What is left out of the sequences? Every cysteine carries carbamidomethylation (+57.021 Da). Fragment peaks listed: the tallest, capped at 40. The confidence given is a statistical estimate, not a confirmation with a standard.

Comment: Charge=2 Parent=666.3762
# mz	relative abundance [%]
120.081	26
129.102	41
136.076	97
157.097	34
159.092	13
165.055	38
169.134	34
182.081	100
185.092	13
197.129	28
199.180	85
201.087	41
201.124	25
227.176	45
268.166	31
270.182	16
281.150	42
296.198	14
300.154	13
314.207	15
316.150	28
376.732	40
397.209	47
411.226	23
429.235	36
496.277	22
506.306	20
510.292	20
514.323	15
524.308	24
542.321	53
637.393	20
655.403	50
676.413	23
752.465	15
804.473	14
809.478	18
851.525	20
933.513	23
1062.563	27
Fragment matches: imm(Y) = 136.076; internal PV-CO = 169.134; y1 = 182.081; internal PV = 197.129; a2 = 199.180; internal AE = 201.087; internal IS = 201.124; b2 = 227.176; internal PVA = 268.166; y2 = 281.150; b3-H2O = 296.198; internal VAE = 300.154; b3 = 314.207; internal SLD = 316.150; internal PVAE = 397.209; internal ISLD = 429.235; internal PVAEV = 496.277; a5 = 514.323; b5-H2O = 524.308; b5 = 542.321; b6-H2O = 637.393; b6 = 655.403; b8 = 851.525
Assignment: IISLDLPVAEVY (near certain)
Monoisotopic mass: 1330.7384 Da
Mass error: -0.4 ppm
Intensity explained: 69%
Bonds covered: 7 of 11
Order taken from the database: L4-D5, P7-V8, A9-E10

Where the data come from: Proteins were cut into peptides with trypsin. Spectra from Orbitrap Exploris 480, fragmentation method HCD.